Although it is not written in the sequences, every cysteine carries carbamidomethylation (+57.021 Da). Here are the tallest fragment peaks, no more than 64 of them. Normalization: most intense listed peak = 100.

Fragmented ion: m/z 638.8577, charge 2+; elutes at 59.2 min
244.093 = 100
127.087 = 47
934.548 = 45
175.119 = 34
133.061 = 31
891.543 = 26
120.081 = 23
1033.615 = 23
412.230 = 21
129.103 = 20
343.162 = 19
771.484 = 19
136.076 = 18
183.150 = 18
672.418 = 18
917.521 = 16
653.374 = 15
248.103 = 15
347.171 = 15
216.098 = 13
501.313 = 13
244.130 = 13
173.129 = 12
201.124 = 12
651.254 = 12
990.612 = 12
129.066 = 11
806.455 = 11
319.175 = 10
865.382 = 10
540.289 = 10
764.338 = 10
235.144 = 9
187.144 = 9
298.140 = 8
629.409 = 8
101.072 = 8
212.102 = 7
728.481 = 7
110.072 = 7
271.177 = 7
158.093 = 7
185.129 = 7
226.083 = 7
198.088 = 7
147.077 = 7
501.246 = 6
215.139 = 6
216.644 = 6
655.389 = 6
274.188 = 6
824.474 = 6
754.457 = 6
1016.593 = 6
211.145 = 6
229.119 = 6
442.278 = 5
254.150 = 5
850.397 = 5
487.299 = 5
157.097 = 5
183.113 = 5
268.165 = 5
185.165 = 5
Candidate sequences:
- DQVYVK(carb)NIVR [very likely, 90%]
PTMs: carbamylation on K6; Monoisotopic mass: 1275.6935 Da; Matched intensity: 42%; Cleavages seen: 7 of 9
Assignments:
244.09 b2+
934.55 y7+
175.12 y1+
1033.62 y8+
343.16 b3+
771.48 y6+
136.08 imm. Y
672.42 y5+
917.52 y7-NH3+
216.10 a2+
501.31 y4+
101.07 imm. Q
271.18 internal VK(carb)
158.09 y1-NH3+
226.08 b2-H2O+
655.39 y5-NH3+
274.19 y2+
754.46 y6-NH3+
1016.59 y8-NH3+

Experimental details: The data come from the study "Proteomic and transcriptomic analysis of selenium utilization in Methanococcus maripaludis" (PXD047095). The material is from Methanococcus maripaludis. Sample conditions: strain: JJ (DSM 2067); genome: CP026606; material: cells; medium: McSe medium. The digesting enzyme was trypsin. Instrument: Q Exactive, HCD.